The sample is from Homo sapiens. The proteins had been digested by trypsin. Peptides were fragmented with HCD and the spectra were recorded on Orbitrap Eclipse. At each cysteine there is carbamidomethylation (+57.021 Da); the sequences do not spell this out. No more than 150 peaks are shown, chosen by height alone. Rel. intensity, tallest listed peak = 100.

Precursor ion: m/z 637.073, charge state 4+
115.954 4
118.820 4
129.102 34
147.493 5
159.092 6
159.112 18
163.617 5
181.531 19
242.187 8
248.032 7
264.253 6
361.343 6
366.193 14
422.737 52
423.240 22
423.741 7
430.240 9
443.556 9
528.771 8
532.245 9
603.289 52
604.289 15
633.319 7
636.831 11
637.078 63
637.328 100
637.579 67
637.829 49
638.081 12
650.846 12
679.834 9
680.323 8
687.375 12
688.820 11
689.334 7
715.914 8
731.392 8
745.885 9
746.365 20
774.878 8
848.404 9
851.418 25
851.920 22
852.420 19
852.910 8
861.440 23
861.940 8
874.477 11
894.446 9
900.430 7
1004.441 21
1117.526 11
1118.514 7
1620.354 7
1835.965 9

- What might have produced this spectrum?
  1. RISEMEEELKMLPDLKADNQR, almost certain, 99%

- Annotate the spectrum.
  532.245 (y4), 603.289 (y5), 731.392 (y6), 366.193 (y6 2+), 422.737 (y7 2+), 528.771 (y9 2+), 650.846 (y11 2+), 746.365 (b6), 1004.441 (b8), 1117.526 (b9), 688.820 (b11 2+), 851.418 (b14 2+), 679.834 (b11-H2O 2+), 680.323 (b11-NH3 2+), 637.078 (p 4+), 242.187 (LK internal), 423.240 (y7 2+ isotope), 423.741 (y7 2+ 2nd isotope), 604.289 (y5 isotope), 637.328 (p 4+ isotope), 637.579 (p 4+ 2nd isotope), 637.829 (p 4+ 3rd isotope), 851.920 (b14 2+ isotope), 852.420 (b14 2+ 2nd isotope)

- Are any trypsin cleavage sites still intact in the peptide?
  3 altogether: after R1, K10 and K16.

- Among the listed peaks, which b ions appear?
  b6, b8, b9, b11 and b14.

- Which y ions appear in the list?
  y4, y5, y6, y7, y9 and y11.